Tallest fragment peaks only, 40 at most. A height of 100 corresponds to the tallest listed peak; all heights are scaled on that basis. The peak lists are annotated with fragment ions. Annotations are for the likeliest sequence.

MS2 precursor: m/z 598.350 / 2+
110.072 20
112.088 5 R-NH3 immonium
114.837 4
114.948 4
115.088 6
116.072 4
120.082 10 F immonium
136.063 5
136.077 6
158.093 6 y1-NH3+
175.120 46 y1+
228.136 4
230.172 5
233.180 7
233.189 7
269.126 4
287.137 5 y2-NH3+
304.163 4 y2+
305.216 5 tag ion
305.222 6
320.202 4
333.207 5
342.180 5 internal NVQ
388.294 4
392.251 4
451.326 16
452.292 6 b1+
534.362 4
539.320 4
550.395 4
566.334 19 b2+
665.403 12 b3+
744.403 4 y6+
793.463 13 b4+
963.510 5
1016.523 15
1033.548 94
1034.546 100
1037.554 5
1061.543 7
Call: (+304.21)-FNVQVER
Estimated confidence: very strong
Modifications: a TMTpro tag on the N-terminus
Elemental formula: C47[13C]7H87N13[15N]2O15
Calculated monoisotopic mass: 1194.6682 Da
Matched intensity: 29%
Bond coverage: 6 of 6
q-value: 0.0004
Protein match: Sodium/potassium/calcium exchanger 2 (Slc24a2, Q8BUN9)
Species: Mus musculus
Order not fixed by the main ion series: none

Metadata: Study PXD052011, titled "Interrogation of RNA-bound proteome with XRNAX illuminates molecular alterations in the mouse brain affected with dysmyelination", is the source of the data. The sample material stems from Mus musculus. The sample: material: whole brain. The proteins had been digested by trypsin. Which instrument and fragmentation? Q Exactive HF-X and HCD.